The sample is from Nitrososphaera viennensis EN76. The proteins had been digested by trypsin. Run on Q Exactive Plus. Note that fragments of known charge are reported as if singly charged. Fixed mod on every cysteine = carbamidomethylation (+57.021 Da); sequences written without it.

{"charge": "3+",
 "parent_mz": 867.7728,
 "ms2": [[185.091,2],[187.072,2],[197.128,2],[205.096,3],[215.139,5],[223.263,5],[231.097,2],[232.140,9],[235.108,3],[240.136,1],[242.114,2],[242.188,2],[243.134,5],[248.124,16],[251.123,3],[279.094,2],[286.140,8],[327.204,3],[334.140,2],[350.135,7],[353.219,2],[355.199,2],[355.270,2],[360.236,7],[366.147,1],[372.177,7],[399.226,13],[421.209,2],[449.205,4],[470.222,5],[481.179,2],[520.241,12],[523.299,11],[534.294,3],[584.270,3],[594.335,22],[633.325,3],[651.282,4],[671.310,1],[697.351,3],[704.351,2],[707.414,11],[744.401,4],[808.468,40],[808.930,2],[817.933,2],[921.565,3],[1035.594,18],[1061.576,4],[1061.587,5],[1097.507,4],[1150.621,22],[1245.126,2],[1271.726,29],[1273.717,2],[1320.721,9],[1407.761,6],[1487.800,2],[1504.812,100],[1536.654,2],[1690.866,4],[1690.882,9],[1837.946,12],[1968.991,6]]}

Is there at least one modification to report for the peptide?
None to report.

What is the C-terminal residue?
Arginine, symbol R.

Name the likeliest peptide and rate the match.
IGLDYAMFGEPSGIDNITIAYKGR
Conf.: near certain
Close rivals: none

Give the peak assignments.
1504.812 = y14, 808.468 = y7, 1150.621 = y10, 594.335 = y5, 1035.594 = y9, 399.226 = b4, 1837.946 = y17, 523.299 = y4, 707.414 = y6, 1690.882 = y16, 232.140 = y2, 1320.721 = y12, 286.140 = internal GLD, 360.236 = y3, 350.135 = internal DYA, 1968.991 = y18, 1407.761 = y13, 470.222 = internal PSGID, 215.139 = internal IT, 744.401 = y14-NH3^2, 449.205 = internal GLDY, 1097.507 = b10, 584.270 = internal PSGIDN, 235.108 = internal YA, 633.325 = b6, 205.096 = internal FG, 197.128 = internal IT-H2O, 185.091 = internal PS, 334.140 = internal FGE, 481.179 = internal DYAM, 242.114 = internal PSG, 355.199 = internal PSGI, 187.072 = internal GE, 366.147 = internal YAM

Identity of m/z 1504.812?
It is y14 at m/z 1504.812: the last 14 residues (PSGIDNITIAYKGR), charge 1+.

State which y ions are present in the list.
y2, y3, y4, y5, y6, y7, y9, y10, y12, y13, y14, y16, y17 and y18.